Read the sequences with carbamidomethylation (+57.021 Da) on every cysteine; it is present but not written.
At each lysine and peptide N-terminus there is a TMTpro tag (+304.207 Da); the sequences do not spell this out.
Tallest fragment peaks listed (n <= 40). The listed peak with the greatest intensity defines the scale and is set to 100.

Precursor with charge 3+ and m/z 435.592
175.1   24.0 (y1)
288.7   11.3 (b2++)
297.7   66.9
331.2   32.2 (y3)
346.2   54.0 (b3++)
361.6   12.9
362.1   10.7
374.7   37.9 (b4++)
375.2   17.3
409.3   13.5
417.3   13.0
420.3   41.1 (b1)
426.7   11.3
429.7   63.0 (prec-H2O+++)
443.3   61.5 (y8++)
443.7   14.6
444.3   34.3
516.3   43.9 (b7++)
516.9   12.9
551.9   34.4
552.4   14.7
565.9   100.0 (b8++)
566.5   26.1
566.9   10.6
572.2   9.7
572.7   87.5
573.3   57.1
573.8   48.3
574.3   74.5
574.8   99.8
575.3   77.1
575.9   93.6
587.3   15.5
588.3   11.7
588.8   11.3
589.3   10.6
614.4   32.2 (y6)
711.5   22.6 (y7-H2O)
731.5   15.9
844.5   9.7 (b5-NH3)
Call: DRDGLLGVR, secure
PTMs: only the fixed ones
Elemental formula: C49[13C]7H98N16[15N]2O17
Theoretical neutral mass: 1303.7533 Da
Bond coverage: 7 of 8
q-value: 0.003
Protein match: TolB protein (KY5_0227c, A0A291Q171)
Precursor neutral mass: 1303.754 Da
Peptide ends: one end was not made by the enzyme
Residues the ladder does not order: none

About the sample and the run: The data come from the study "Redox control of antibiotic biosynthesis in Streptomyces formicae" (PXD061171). The sample material stems from Streptomyces formicae. Conditions of this sample: material: whole-cell biomass; medium: SFM agar; time: 5 days growth. The peptides result from digestion with trypsin. Instrument = Orbitrap Eclipse; fragmentation = CID. Fragments were measured at unit resolution, so match them within 0.5 m/z.